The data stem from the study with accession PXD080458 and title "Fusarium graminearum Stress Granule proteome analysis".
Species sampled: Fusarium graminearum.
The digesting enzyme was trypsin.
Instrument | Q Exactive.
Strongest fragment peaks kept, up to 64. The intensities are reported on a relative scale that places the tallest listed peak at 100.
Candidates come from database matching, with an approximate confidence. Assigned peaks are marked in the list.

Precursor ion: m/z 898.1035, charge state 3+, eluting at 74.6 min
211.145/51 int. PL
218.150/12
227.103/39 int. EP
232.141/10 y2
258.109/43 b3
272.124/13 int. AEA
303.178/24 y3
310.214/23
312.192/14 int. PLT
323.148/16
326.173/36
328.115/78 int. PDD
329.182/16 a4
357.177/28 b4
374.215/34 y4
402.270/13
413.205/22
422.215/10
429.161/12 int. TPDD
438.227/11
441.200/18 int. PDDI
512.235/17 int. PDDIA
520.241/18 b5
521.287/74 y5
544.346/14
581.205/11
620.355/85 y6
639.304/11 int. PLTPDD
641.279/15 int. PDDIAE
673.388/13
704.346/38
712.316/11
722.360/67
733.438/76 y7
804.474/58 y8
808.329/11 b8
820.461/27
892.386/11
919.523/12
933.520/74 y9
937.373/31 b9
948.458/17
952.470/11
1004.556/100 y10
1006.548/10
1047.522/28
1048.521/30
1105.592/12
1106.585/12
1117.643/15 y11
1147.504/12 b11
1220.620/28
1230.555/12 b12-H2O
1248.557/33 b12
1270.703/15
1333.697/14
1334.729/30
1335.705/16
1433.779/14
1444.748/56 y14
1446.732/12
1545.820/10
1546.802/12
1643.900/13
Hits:
1. ADAVYAGC[Carbamidomethyl]EPLTPDDIAEAIVFAAGR | confident, 99%
Precursor mass error: +1.4 ppm
Intensity explained: 63%
Organism: Gibberella zeae
Order not fixed by the main ion series: A1-A3, A6-C8, P10-L11, P13-D15, G25-R26